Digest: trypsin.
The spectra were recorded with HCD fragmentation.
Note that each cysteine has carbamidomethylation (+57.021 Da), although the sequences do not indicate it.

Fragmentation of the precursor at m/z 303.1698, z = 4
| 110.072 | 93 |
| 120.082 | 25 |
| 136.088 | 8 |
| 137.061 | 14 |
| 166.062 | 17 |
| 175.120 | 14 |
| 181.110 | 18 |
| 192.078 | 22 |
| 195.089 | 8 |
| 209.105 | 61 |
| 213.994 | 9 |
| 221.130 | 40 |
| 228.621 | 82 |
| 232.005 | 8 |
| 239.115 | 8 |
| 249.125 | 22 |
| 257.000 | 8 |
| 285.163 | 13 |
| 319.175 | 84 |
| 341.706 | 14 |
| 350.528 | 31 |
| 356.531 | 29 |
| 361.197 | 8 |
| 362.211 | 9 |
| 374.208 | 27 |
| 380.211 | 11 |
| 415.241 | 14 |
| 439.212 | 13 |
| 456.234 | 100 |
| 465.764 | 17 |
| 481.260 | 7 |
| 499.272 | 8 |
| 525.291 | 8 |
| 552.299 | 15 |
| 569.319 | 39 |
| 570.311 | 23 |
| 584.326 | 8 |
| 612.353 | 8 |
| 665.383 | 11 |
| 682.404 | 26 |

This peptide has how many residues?
It contains 11 residues.

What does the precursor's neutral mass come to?
Result 1208.650 Da; calc: (m/z − 1.00728) × 4.

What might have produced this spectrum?
* AAHTFLIHGSR: very strong

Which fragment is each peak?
{"imm H": 110.07, "imm F": 120.08, "y1": 175.12, "AH-CO internal": 181.11, "HG internal": 195.09, "AH internal": 209.11, "TF-CO internal": 221.13, "y4 2+": 228.62, "HT internal": 239.12, "TF internal": 249.13, "y5 2+": 285.16, "y3": 319.18, "y6 2+": 341.71, "y9 3+": 356.53, "TFL internal": 362.21, "y10 3+": 380.21, "y7 2+": 415.24, "y4-NH3": 439.21, "y4": 456.23, "y8 2+": 465.76, "HTFL internal": 499.27, "y9-H2O 2+": 525.29, "y5": 569.32, "y6-NH3": 665.38, "y6": 682.40}

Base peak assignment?
The annotation at m/z 456.234 is y4, which stands for the last 4 residues (HGSR), charge 1+.

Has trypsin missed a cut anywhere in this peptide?
It has none.

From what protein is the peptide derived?
Long-chain fatty acid transport protein 3 (SLC27A3, Q5K4L6), residues 79 to 89.